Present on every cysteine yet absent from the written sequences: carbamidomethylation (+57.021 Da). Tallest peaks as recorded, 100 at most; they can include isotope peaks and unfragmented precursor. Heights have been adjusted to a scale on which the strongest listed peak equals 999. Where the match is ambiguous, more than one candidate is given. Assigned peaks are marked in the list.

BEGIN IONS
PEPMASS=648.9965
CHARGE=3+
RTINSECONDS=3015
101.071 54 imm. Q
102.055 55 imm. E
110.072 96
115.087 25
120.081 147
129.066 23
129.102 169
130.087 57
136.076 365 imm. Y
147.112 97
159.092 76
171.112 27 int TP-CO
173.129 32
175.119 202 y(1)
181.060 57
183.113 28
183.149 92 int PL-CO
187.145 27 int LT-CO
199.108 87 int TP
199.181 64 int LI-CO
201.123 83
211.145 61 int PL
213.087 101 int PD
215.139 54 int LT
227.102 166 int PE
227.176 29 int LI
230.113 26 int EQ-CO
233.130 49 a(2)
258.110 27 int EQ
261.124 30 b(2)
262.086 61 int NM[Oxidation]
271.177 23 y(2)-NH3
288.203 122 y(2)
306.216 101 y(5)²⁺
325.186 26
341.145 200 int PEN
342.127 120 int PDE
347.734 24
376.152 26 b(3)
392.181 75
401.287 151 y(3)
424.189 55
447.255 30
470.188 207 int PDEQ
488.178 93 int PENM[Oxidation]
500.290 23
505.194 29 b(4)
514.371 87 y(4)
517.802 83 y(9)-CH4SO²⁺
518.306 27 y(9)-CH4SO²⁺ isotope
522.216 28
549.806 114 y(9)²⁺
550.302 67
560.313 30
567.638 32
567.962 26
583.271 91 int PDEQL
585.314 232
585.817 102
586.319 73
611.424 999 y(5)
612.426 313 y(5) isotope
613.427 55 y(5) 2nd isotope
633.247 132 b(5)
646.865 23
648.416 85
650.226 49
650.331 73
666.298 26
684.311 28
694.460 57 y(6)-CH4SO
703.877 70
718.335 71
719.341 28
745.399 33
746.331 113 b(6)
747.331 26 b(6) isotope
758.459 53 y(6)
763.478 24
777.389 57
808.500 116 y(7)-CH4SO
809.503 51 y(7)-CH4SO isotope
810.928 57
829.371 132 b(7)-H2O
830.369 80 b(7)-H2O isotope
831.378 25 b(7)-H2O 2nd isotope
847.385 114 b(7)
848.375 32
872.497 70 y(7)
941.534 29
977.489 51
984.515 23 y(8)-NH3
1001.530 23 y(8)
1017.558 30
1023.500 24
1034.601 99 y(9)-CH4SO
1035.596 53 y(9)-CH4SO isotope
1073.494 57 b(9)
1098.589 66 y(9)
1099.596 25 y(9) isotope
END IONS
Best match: YPDEQLTPENM[Oxidation]PLILR
Reliability: 0.99
Modifications: oxidation on M11
Formula: C86H137N21O28S
Error: +0.7 ppm
Share of listed intensity explained: 70%
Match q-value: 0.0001
Residues the ladder does not order: Y1-P2

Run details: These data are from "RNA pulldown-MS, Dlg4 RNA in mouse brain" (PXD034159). The material is from Mus musculus. Sample details: material: brain lysate; extract: RNA pulldown eluate (biotin elution). Digestion of the proteins employed trypsin. Run on Q Exactive HF.